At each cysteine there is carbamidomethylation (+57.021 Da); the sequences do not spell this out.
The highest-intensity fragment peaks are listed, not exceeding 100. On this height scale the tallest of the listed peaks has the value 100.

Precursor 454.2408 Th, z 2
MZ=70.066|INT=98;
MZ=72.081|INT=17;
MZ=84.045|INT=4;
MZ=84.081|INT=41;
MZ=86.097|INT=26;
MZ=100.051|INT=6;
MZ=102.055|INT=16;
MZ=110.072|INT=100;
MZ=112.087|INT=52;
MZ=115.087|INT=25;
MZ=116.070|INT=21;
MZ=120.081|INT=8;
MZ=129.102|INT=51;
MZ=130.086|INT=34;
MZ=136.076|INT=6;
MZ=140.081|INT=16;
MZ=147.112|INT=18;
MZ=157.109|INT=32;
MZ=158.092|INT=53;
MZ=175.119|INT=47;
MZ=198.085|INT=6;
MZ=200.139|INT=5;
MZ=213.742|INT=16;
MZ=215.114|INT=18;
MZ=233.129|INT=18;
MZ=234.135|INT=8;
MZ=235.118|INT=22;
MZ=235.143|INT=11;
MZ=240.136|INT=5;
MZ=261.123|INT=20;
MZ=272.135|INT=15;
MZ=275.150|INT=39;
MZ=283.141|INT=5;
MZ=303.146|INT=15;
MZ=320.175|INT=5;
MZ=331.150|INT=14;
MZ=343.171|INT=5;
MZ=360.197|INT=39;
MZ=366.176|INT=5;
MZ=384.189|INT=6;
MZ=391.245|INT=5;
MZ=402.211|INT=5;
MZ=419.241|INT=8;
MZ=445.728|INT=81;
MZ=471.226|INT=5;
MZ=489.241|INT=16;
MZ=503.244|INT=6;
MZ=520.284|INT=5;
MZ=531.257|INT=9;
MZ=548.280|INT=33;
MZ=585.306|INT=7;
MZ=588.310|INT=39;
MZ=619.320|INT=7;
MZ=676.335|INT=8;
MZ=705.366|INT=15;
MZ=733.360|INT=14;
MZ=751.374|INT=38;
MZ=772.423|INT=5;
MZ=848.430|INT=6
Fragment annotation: imm V at 72.08 | imm E-H2O at 84.05 | imm E at 102.06 | imm R-NH3 at 112.09 | imm Y at 136.08 | y1-H2O at 157.11 | y1-NH3 at 158.09 | y1 at 175.12 | y2-NH3 at 215.11 | y3-NH3 at 272.14 | b2-NH3 at 303.15 | b2 at 320.18 | y4-NH3 at 343.17 | y4 at 360.20 | a3 at 391.25 | b3-NH3 at 402.21 | b3 at 419.24 | p-NH3^2 at 445.73 | y5-H2O at 471.23 | y5 at 489.24 | a4 at 520.28 | b4-NH3 at 531.26 | b4 at 548.28 | y6 at 588.31 | b5 at 619.32 | b6 at 676.34 | a7 at 705.37 | b7 at 733.36 | y7 at 751.37
First choice: RYVEAGGR
Conf.: 99%
Modified residues: none; Formula: C38H62N14O12; Calculated monoisotopic mass: 906.4672 Da; Matched intensity: 49%; Order not shown by the fragments: none

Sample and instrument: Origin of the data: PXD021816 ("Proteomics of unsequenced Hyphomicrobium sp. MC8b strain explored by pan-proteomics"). Organism(s): Hyphomicrobium sp. MC8b. The sample: strain: MC8b; material: cells; medium: mineral minimal medium; time: exponential phase; genome: PRJEB40967. The peptides result from digestion with trypsin. The mass spectrometer was Q Exactive HF.